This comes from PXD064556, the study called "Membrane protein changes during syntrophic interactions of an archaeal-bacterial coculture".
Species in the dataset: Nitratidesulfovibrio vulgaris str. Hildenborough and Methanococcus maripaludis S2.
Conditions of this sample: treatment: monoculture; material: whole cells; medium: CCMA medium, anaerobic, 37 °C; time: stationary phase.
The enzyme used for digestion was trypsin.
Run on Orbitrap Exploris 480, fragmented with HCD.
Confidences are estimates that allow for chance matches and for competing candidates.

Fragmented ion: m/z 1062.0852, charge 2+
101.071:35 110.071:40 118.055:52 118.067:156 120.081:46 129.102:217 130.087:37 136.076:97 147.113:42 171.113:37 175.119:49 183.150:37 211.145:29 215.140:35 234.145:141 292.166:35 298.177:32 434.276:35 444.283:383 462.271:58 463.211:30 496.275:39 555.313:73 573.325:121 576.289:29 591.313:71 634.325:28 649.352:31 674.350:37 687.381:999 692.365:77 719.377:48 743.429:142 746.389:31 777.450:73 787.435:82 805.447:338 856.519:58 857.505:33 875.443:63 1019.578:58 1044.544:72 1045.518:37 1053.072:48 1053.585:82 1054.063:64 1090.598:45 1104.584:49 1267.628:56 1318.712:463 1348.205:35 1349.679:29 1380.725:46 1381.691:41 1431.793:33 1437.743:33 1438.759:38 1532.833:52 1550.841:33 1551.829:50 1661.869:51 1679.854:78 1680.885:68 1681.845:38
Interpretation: KYGLETLPMAYLGIEPISK (confidence 99%)
Calculated mass: 2122.1384 Da | Precursor error: +8.2 ppm | Intensity explained: 61% | Bond coverage: 13 of 18 | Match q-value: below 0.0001 | Protein match: Geranylgeranylglyceryl phosphate synthase (MMP0007, Q6M1A9) | Organism: Methanococcus maripaludis | Neutral mass: 2122.156 Da
What each peak is:
- 129.102: y1-18
- 130.087: y1-17
- 136.076: imm Y
- 147.113: y1
- 171.113: int. GL
- 183.150: int. LP-28
- 211.145: int. LP
- 215.140: int. TL
- 234.145: y2
- 292.166: b2
- 298.177: int. PIS
- 434.276: a4
- 444.283: y4
- 462.271: b4
- 555.313: y5-18
- 573.325: y5
- 576.289: int. PMAYL
- 591.313: b5
- 634.325: b11^2
- 674.350: b6-18
- 692.365: b6
- 719.377: b13^2
- 743.429: y7
- 777.450: a7
- 787.435: b7-18
- 805.447: b7
- 856.519: y8
- 1019.578: y9
- 1053.072: p-18^2
- 1104.584: b10
- 1267.628: b11
- 1318.712: y12
- 1380.725: b12
- 1431.793: y13
- 1437.743: b13
- 1532.833: y14
- 1550.841: b14
- 1661.869: y15
- 1679.854: b15